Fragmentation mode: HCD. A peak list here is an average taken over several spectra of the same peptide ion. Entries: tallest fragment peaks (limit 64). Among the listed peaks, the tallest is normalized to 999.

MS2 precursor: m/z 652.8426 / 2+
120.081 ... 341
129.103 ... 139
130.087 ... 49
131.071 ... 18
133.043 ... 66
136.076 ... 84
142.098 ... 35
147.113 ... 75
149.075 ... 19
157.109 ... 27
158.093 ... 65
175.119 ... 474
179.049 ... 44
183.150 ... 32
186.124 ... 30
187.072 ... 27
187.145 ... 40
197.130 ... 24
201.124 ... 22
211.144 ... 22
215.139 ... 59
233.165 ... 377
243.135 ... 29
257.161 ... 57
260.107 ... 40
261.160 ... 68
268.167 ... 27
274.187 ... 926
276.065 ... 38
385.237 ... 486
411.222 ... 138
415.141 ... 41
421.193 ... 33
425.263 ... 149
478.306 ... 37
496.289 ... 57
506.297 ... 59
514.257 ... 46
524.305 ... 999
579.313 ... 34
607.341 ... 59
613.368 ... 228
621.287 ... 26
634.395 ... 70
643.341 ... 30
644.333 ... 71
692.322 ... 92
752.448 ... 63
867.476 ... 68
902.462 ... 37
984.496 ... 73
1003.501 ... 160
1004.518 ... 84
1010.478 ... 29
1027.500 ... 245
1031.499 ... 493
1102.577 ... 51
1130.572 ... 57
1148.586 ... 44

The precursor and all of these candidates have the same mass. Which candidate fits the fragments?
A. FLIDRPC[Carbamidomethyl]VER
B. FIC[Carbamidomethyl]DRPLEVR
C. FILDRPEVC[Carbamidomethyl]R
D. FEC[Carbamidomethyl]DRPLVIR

Candidate B.

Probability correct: 99%
Explained peaks: {"y2": 274.187, "b8": 1031.499, "y6^2": 385.237, "y1": 175.119, "a2": 233.165, "imm(F)": 120.081, "y8-NH3": 1027.500, "y5": 613.368, "a8": 1003.501, "b5": 692.322, "a8 13C": 1004.518, "precursor-NH3^2": 644.333, "b2": 261.160, "y7-NH3": 867.476, "imm(C(cam))": 133.043, "y1-NH3": 158.093, "y6-NH3": 752.448, "internal LE-CO": 215.139, "internal RPLE": 496.289, "b9": 1130.572, "y2-NH3": 257.161, "a9": 1102.577, "y8-NH3^2": 514.257, "internal C[Carbamidomethyl]D": 276.065, "b7": 902.462, "y9^2": 579.313, "b3": 421.193, "internal PL-CO": 183.150, "internal LE": 243.135, "y1-H2O": 157.109, "internal PL": 211.144}